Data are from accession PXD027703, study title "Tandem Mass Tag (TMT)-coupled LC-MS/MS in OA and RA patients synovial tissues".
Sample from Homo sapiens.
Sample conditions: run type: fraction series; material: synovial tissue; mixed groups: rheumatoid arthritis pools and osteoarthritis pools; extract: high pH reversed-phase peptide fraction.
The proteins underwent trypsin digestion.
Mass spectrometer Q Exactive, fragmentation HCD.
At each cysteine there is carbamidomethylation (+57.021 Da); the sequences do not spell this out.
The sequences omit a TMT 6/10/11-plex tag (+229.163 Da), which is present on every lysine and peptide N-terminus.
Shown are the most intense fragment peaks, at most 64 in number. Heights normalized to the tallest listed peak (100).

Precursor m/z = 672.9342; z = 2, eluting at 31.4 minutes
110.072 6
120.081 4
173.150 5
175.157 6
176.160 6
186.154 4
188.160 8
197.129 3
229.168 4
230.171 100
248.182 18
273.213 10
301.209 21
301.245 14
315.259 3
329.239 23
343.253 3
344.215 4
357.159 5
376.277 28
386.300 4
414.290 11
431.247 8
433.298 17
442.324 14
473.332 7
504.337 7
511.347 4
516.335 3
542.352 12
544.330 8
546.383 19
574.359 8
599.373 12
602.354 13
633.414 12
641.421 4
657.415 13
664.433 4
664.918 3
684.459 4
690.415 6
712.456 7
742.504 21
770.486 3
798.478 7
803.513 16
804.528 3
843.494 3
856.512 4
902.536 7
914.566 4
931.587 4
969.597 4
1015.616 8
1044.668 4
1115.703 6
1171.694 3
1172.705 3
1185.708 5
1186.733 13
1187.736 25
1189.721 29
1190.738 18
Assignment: ALQGISGLK
Estimated probability: 0.99
Other contenders: none
Monoisotopic mass: 1343.8542 Da
Mass error: -0.3 ppm
Intensity explained: 41%
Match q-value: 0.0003
Protein: Serine palmitoyltransferase 1 (SPTLC1, O15269)
Location: 376-384
Organism: Homo sapiens
Measured neutral mass: 1343.854 Da
Residues whose order the peaks leave open: none
Ion assignments:
230.171	whole tag
273.213	a1
301.209	b1
376.277	y1
386.300	a2
414.290	b2
542.352	b3
546.383	y3
599.373	b4
633.414	y4
684.459	a5
712.456	b5
803.513	y6
856.512	b7
931.587	y7
969.597	b8
1044.668	y8